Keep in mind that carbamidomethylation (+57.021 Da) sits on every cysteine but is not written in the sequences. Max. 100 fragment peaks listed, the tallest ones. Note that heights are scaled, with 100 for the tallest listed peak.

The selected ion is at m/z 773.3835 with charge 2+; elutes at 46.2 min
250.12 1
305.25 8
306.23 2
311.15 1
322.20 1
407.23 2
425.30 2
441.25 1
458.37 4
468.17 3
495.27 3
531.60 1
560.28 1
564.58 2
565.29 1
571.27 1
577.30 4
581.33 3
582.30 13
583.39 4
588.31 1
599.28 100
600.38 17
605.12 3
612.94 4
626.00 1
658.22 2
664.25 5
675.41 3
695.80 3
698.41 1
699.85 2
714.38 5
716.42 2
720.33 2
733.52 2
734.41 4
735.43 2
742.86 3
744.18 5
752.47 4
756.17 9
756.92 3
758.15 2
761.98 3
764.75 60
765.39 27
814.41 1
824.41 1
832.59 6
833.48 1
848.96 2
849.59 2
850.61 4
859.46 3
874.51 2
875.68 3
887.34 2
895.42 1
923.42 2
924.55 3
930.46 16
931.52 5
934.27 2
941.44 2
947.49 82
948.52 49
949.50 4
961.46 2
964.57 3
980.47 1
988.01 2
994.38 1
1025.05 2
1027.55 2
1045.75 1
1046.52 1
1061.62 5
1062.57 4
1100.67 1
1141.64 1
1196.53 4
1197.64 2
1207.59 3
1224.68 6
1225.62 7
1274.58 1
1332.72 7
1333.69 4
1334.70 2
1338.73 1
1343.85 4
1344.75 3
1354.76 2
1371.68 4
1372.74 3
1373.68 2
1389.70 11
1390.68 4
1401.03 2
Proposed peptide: RGPFFQVDNYFR
Estimated confidence: high
Calculated mass: 1544.7524 Da
Error: +0.0 ppm
Matched intensity: 68%
Cleavages seen: 9 of 11
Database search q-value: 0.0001
From protein: Uncharacterized protein (Tb09.160.4750, Q38ET1)
Species: Trypanosoma brucei
Neutral mass: 1544.752 Da
Peak annotations:
599.28,y_4+
714.38,y_5+
407.23,y_6++
941.44,y_7+
1332.72,y_10+
1389.70,y_11+
458.37,b_4+
733.52,b_6+
832.59,b_7+
947.49,b_8+
1061.62,b_9+
1224.68,b_10+
305.25,y_2-NH3+
581.33,y_4-H2O+
582.30,y_4-NH3+
924.55,y_7-NH3+
930.46,b_8-NH3+
1207.59,b_10-NH3+
577.30,a_5+
764.75,precursor-H2O++
583.39,y_4-NH3+ M+1
600.38,y_4+ M+1
833.48,b_7+ M+1
931.52,b_8-NH3+ M+1
948.52,b_8+ M+1
1062.57,b_9+ M+1
1333.69,y_10+ M+1
1390.68,y_11+ M+1

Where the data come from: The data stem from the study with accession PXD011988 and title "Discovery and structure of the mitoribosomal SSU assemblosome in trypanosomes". The sample was sourced from Trypanosoma brucei brucei TREU927. Conditions of this sample: strain: TREU927; material: affinity-purified mitoribosomal small subunit assembly intermediate. Digestion of the proteins employed trypsin. For these measurements the instrument was LTQ Orbitrap Elite. The fragment scans are low resolution (about ±0.5 m/z).